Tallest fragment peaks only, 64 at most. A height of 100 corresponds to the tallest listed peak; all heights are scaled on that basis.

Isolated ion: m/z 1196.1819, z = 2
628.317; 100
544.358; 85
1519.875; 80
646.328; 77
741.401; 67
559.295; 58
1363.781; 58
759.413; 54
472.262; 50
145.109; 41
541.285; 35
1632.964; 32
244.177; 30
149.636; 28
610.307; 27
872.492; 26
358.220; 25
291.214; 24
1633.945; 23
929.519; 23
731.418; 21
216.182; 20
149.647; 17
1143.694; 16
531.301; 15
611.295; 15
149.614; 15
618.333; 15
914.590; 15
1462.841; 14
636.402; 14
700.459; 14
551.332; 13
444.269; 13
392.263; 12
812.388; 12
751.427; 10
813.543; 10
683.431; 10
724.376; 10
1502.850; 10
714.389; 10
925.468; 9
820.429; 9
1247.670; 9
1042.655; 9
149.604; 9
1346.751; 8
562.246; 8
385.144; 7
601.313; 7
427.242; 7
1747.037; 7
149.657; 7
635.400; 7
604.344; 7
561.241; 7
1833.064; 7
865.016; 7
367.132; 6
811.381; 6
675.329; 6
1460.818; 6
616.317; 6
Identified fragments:
145.109  tag ion
216.182  a1
244.177  b1
291.214  y1
358.220  b2
444.269  a3
472.262  b3
531.301  a4
541.285  b4-18
544.358  y4
559.295  b4
618.333  a5
628.317  b5-18
646.328  b5
683.431  y5-17
700.459  y5
731.418  a6
741.401  b6-18
751.427  y13-18(2+)
759.413  b6
813.543  y6
865.016  y15-17(2+)
872.492  b7
914.590  y7
929.519  b8
1042.655  y8
1143.694  y9
1346.751  y11-17
1363.781  y11
1462.841  y12
1502.850  y13-17
1519.875  y13
1632.964  y14
1833.064  y16
Proposed peptides: {"[iTRAQ4plex]-VNNSSLIGVGYTQTLRPGVK[iTRAQ4plex]": "near certain, 99%"}
Theoretical neutral mass: 2390.3525 Da | Precursor error: -1.4 ppm | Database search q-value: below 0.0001 | Order not shown by the fragments: G10-Y11, P17-V19

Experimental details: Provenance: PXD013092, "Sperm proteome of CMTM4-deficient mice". This one is from Mus musculus. Experimental condition: material: sperm; itraq mix: Cmtm4 knockout and wild type. Enzyme used for proteolysis: trypsin. Instrument | Q Exactive.